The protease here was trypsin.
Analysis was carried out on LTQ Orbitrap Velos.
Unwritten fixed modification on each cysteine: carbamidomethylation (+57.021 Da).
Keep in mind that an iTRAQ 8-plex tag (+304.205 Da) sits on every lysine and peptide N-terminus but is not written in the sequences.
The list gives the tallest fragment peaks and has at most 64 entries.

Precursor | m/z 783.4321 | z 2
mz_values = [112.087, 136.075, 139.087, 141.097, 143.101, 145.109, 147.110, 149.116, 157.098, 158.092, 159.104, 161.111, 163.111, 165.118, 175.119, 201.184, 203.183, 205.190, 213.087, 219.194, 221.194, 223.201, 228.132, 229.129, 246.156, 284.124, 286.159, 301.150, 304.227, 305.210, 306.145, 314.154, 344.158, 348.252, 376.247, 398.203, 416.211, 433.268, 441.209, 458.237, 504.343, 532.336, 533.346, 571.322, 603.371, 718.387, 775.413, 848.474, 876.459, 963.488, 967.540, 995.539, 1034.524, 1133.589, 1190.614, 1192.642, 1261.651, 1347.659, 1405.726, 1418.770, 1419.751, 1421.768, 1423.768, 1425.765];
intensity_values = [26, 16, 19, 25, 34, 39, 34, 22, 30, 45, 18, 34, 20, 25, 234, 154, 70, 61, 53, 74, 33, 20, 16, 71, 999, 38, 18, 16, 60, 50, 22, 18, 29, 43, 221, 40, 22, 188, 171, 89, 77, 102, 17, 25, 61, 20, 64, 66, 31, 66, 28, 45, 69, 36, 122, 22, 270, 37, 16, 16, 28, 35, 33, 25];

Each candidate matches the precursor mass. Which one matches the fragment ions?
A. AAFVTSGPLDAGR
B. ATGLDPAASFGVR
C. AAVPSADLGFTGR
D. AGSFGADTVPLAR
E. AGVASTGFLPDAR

Choose E, AGVASTGFLPDAR.

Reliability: 99%
Identified fragments: 112.09 is Imm-R-NH3; 157.10 is int GV; 158.09 is y1-NH3; 175.12 is y1; 213.09 is int PD; 228.13 is int GVA; 229.13 is y2-NH3; 246.16 is y2; 284.12 is int PDA; 305.21 is tag ion; 306.15 is int TGF; 344.16 is y3-NH3; 348.25 is a1; 376.25 is b1; 433.27 is b2; 441.21 is y4-NH3; 458.24 is y4; 504.34 is a3; 532.34 is b3; 571.32 is y5; 603.37 is b4; 718.39 is y6; 775.41 is y7; 848.47 is b7; 876.46 is y8; 963.49 is y9; 995.54 is b8; 1034.52 is y10; 1133.59 is y11; 1190.61 is y12